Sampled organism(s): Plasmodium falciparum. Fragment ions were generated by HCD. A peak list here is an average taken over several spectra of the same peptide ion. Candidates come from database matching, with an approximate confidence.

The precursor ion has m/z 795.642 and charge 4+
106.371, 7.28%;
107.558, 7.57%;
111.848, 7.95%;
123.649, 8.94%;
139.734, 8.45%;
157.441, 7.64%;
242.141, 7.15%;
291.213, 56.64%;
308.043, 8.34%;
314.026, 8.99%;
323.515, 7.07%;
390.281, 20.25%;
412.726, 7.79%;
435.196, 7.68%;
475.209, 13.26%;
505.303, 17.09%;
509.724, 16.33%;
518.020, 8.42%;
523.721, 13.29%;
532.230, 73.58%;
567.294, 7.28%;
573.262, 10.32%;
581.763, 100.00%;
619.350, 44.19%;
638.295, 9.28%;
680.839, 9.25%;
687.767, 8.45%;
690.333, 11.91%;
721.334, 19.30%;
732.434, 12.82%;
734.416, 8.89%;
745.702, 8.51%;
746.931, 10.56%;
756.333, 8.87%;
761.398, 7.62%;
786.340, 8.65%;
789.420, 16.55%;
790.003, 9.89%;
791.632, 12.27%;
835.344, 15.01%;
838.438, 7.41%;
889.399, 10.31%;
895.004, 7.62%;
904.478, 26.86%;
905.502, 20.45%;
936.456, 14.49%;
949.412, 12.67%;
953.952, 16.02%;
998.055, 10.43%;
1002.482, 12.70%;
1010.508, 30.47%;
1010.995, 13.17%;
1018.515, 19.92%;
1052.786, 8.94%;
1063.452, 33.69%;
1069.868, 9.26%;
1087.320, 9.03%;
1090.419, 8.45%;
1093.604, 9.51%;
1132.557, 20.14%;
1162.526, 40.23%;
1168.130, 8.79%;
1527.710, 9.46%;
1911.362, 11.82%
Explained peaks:
y(1) 291.213
y(2) 390.281
y(3) 505.303
y(4) 619.350
y(5) 732.434
b(5) 721.334
b(7) 949.412
b(8) 1063.452
b(9) 1162.526
Best hit: [iTRAQ4plex]-C[Carbamidomethyl]ESSINNNVIQSTTELNNNNGLNDVK[iTRAQ4plex]
Probability: 0.90
Runners-up: n/a
Elemental formula: C123[13C]6H215N39[15N]2O50S
Bond coverage: 9 of 25
Residues the ladder does not order: C1-I5, I10-G21